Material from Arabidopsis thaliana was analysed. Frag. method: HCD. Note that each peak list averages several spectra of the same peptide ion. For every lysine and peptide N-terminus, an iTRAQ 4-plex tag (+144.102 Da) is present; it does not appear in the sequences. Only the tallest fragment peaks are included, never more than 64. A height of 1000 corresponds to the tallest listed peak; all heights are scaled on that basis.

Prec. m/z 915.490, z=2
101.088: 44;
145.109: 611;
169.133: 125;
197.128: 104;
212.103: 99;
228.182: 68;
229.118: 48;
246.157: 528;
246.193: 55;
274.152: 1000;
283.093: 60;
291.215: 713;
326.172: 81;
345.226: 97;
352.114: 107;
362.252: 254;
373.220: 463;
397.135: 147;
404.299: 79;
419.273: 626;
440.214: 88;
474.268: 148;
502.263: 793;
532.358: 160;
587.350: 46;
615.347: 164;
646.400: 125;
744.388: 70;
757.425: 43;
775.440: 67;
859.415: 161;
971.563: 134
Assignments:
291.215	y1
362.252	y2
419.273	y3
532.358	y4
646.400	y5
775.440	y6
971.563	y8
274.152	b1
373.220	b2
502.263	b3
615.347	b4
744.388	b5
859.415	b6
757.425	y6-H2O
246.157	a1
345.226	a2
474.268	a3
587.350	a4
169.133	int(PV-CO)
197.128	int(PV)
229.118	int(VE)
326.172	int(PVE)
440.214	int(PVEN)
145.109	cleaved tag
Ranking:
* EVELEDPVENIGAK (secure)
Modifications: only the fixed ones
Theoretical neutral mass: 1828.9662 Da
Order not shown by the fragments: P7-V8